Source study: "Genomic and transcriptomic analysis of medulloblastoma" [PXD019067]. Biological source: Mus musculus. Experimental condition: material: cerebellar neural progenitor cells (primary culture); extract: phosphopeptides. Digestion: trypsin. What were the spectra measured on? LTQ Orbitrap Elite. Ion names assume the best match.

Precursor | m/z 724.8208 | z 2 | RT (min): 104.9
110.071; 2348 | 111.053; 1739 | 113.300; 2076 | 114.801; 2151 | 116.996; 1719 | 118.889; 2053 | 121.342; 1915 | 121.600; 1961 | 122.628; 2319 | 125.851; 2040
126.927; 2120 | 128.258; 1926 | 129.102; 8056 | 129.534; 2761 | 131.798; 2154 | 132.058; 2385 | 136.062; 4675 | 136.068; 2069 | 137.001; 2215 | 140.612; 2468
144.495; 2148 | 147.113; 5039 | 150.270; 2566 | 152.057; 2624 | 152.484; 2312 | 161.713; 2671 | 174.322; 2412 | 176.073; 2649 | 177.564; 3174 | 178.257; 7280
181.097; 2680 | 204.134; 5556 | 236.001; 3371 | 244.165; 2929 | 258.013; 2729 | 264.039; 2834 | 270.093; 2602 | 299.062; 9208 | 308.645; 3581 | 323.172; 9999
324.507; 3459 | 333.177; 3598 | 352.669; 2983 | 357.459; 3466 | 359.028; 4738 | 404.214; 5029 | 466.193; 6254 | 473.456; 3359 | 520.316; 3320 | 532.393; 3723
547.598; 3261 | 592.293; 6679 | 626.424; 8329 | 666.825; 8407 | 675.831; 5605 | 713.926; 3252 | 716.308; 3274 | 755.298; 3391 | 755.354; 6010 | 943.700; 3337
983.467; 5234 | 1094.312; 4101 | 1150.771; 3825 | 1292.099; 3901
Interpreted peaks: 129.102 (y1-H2O); 592.293 (y6); 755.354 (y7); 675.831 (precursor-H3PO4++); 204.134 (y2); 983.467 (y9); 147.113 (y1); 404.214 (y4); 333.177 (y3); 716.308 (precursor-NH3++)
Best match: QGS[+79.9663]LDIYSTAEGK, 0.99
PTMs: phosphorylation on S3 | Calculated monoisotopic mass: 1447.6232 Da | Precursor mass error: +2.7 ppm | Share of listed intensity explained: 23% | Cleavages seen: 7 of 12 | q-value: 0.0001 | From protein: SHC-transforming protein 3 (Shc3, Q61120) | Measured neutral mass: 1447.627 Da